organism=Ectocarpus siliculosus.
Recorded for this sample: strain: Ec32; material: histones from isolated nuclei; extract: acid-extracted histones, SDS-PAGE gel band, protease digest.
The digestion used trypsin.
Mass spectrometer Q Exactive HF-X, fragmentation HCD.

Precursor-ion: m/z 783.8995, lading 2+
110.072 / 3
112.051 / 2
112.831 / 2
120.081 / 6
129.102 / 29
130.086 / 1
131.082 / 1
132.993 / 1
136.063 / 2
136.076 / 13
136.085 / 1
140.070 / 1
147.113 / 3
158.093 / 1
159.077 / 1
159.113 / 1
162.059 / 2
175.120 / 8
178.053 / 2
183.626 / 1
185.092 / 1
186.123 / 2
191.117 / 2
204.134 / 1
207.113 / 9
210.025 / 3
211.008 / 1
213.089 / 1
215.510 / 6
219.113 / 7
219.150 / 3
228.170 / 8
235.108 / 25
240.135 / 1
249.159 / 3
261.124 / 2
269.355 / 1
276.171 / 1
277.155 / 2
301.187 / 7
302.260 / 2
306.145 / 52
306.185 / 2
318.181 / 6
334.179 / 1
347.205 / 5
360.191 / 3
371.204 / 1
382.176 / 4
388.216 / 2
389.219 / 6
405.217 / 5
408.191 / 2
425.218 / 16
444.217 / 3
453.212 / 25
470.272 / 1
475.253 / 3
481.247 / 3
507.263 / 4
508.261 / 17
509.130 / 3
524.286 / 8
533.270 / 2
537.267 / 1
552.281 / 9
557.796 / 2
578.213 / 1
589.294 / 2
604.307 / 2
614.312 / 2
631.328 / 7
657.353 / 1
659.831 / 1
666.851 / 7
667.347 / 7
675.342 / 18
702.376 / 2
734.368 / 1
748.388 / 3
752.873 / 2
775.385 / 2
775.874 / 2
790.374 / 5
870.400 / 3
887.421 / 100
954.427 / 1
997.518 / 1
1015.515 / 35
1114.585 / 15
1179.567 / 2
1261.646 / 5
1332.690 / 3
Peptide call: AYAFVKPDAAGEATR
Estimated confidence: 99%
Elemental formula: C70H107N19O22; Monoisotopic mass: 1565.7838 Da; Precursor error: +0.4 ppm; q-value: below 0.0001; Protein match: Uncharacterized protein (Esi_0003_0047, D7FVV2); Neutral mass: 1565.784 Da
Marked peaks: 175.120 y1 | 276.171 y2 | 347.205 y3 | 533.270 y5 | 604.307 y6 | 675.342 y7 | 790.374 y8 | 887.421 y9 | 444.217 y9^2 | 1015.515 y10 | 508.261 y10^2 | 1114.585 y11 | 557.796 y11^2 | 1261.646 y12 | 631.328 y12^2 | 1332.690 y13 | 666.851 y13^2 | 748.388 y14^2 | 235.108 b2 | 306.145 b3 | 453.212 b4 | 552.281 b5 | 389.219 b7^2 | 158.093 y1-NH3 | 870.400 y9-NH3 | 997.518 y10-H2O | 537.267 b11-H2O^2 | 207.113 a2 | 425.218 a4 | 524.286 a5 | 775.385 prec-NH3^2 | 185.092 int(PD-CO) | 191.117 int(AF-CO) | 213.089 int(PD) | 219.113 int(AF) | 228.170 int(VK) | 318.181 int(AFV) | 382.176 int(YAF) | 481.247 int(YAFV) | 120.081 F immonium | 136.076 Y immonium | 667.347 y13^2 M+1